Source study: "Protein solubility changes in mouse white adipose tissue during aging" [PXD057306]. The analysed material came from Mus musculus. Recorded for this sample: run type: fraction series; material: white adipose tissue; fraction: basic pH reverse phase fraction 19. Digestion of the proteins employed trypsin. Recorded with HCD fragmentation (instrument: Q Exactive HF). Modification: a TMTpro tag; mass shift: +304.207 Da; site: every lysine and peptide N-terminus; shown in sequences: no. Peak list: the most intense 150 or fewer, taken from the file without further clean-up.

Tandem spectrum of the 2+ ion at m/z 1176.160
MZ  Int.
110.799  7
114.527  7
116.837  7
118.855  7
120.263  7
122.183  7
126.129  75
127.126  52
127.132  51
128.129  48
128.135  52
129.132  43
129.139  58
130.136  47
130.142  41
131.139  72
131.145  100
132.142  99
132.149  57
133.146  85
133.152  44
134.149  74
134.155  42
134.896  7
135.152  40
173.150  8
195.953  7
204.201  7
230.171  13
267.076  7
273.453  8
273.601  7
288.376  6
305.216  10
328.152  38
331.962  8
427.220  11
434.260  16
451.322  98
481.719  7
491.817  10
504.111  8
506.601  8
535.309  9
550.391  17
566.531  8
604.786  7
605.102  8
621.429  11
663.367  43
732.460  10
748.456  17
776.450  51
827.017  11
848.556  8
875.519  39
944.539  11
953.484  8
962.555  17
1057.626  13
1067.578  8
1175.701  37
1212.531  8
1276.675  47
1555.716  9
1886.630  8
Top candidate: ETQIVSLPQEENEVK
Certainty: very strong, 99%
Calculated monoisotopic mass: 2350.2877 Da
Explained intensity: 81%
Backbone bonds with an ion: 9 of 14
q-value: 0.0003
Protein match: Apoptotic chromatin condensation inducer in the nucleus (Acin1, Q9JIX8)
Location: 364-378
Species: Mus musculus
Precursor neutral mass: 2350.305 Da
Annotated peaks:
126.129,tag reporter
127.126,tag reporter
127.132,tag reporter
128.129,tag reporter
128.135,tag reporter
129.132,tag reporter
129.139,tag reporter
130.136,tag reporter
130.142,tag reporter
131.139,tag reporter
131.145,tag reporter
132.142,tag reporter
132.149,tag reporter
133.146,tag reporter
133.152,tag reporter
134.149,tag reporter
134.155,tag reporter
135.152,tag reporter
305.216,whole tag
434.260,b1
451.322,y1
535.309,b2
550.391,y2
663.367,b3
748.456,a4
776.450,b4
875.519,b5
944.539,b6-H2O
962.555,b6
1057.626,b7-H2O
1276.675,y8